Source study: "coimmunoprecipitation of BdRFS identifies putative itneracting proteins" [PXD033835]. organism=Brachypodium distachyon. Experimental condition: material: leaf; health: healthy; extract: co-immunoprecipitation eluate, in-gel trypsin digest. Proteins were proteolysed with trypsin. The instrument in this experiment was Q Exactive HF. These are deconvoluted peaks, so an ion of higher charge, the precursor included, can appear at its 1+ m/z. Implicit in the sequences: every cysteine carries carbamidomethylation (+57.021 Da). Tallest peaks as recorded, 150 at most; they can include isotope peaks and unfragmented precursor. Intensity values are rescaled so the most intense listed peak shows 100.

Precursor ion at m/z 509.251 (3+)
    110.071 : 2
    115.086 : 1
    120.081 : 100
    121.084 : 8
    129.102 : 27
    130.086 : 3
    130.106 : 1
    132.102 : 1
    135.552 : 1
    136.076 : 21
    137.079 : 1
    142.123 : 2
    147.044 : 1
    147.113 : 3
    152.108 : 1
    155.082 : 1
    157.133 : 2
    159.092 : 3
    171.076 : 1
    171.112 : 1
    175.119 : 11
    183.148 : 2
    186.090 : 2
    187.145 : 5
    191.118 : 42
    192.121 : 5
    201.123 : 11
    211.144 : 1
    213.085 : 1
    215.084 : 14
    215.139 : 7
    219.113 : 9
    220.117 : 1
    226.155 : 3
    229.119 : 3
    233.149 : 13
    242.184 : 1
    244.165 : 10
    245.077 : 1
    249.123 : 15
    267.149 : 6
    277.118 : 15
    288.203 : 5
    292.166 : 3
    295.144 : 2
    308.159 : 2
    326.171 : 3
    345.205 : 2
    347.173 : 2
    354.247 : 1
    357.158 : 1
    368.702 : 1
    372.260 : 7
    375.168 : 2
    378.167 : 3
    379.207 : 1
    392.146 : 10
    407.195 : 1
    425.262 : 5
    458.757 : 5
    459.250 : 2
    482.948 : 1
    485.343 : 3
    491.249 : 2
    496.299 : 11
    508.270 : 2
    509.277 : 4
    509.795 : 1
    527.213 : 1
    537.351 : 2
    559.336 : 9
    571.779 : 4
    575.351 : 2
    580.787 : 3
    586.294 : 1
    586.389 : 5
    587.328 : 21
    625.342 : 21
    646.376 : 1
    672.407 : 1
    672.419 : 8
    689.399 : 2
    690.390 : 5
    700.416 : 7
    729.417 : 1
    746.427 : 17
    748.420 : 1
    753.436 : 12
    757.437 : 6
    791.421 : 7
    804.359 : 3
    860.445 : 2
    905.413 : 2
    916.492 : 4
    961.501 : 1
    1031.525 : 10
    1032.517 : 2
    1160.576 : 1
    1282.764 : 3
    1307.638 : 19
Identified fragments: y1 +R = 175.119, y2 +L = 288.203, y3 +H = 425.262, y4 +A = 496.299, y5 +E = 625.342, y6 +K = 753.436, y7 +Y = 916.492, y7^2+ = 458.757, y8 +D = 1031.525, y9 +E = 1160.576, y9^2+ = 580.787, y10 +F = 1307.638, b2 +AF = 219.113, y9-H2O^2+ = 571.779, a2 = 191.118, internal ED = 245.077, internal FE-CO = 249.123, internal FF-CO = 267.149, internal FE = 277.118, internal YK = 292.166, internal FF = 295.144, internal FED = 392.146, internal DYK = 407.195, immonium H = 110.071, immonium F = 120.081, immonium Y = 136.076, immonium F M+1 = 121.084, immonium Y M+1 = 137.079, a2 M+1 = 192.121, b2 M+1 = 220.117
Peptide: AFFEDYKEAHLR (confidence 0.99)
Mods: none
Theoretical neutral mass: 1524.7361 Da
Matched intensity: 56%
Backbone bonds with an ion: 10 of 11
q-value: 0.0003
Source protein: L-ascorbate peroxidase (LOC100838031, I1H6P1)
Protein's organism: Brachypodium distachyon
Observed mass: 1524.731 Da